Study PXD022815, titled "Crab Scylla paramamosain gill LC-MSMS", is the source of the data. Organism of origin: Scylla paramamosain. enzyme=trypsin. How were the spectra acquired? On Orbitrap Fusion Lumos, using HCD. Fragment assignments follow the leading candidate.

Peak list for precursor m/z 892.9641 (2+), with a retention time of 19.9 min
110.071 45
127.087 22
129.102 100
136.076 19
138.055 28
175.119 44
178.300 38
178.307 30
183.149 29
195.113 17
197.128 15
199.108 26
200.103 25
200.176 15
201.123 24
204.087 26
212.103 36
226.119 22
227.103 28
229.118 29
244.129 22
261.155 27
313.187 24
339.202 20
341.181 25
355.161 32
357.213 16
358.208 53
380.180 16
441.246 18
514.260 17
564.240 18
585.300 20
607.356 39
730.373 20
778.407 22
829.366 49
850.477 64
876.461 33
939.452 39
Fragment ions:
y(2)	261.155
y(3)	358.208
b(3)	357.213
y(1)-18	129.102
y(2)-17	244.129
y(3)-17	341.181
y(4)-64	441.246
y(6)-64	585.300
y(9)-64	939.452
b(3)-18	339.202
a(2)	200.176
Best match: KVELAQLPEQGSM[Oxidation]PNK
Probability: 60%
Measured neutral mass: 1783.914 Da